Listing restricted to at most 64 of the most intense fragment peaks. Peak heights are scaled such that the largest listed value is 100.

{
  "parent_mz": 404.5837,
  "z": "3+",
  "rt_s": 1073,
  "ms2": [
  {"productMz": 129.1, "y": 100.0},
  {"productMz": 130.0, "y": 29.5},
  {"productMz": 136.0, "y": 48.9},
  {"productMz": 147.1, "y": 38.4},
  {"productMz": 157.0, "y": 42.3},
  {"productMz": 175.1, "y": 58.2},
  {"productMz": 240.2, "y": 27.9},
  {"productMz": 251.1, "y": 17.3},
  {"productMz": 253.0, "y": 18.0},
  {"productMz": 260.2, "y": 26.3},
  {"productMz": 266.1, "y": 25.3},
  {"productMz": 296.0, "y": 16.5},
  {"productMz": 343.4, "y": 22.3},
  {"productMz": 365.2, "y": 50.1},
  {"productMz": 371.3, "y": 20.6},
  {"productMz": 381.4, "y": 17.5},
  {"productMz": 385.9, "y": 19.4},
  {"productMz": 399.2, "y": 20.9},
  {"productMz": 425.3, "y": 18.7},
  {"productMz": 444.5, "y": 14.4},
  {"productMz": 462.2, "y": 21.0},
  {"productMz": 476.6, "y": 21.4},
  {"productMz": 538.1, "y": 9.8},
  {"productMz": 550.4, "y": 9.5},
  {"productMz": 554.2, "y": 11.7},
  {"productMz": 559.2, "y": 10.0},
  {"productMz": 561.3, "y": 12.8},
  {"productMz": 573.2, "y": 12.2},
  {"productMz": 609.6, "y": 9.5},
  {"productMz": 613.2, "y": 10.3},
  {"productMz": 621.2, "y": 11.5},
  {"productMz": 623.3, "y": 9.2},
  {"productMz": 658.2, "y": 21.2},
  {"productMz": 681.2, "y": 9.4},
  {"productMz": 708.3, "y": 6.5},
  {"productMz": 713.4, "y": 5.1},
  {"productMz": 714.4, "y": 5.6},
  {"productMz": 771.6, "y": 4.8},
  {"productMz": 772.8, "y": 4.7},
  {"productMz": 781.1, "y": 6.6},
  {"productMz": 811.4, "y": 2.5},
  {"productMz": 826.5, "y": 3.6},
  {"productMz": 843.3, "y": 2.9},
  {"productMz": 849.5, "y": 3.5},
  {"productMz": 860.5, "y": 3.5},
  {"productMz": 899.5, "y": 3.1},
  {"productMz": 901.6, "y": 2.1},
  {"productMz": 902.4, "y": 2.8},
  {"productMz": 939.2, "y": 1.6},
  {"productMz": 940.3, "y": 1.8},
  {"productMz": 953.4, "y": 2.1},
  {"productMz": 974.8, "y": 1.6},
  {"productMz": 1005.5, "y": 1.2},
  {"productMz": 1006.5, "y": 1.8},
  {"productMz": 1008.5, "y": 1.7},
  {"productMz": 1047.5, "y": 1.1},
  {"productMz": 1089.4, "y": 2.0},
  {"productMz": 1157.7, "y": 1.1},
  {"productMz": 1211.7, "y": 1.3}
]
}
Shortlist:
  ALQKIPVSDLK, probability 99%
Modified residues: none
Matched intensity: 33%
Cleavages seen: 7 of 10
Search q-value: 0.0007
Protein match: Peptide-N(4)-(N-acetyl-beta-glucosaminyl)asparagine amidase (XELAEV_18031057mg, A0A974HFE3)
Protein's organism: Xenopus laevis
Neutral mass: 1210.729 Da
Residues the ladder does not order: A1-L2, I5-P6, S8-D9
Assigned peaks: y1-H2O = 129.1 | y1 = 147.1 | a2 = 157.0 | y2 = 260.2 | y9^3 = 343.4 | y4 = 462.2 | b9^2 = 476.6 | y5 = 561.3 | y7 = 771.6 | y8 = 899.5

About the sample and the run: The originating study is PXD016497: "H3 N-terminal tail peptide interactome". Species of origin: Xenopus laevis. Conditions of this sample: material: egg extract; extract: biotinylated H3.3 N-terminal tail peptide pull-down, streptavidin beads. Proteins were digested with trypsin. Data were collected with HCD fragmentation on Orbitrap Fusion. Fragment tolerance: 0.5 m/z.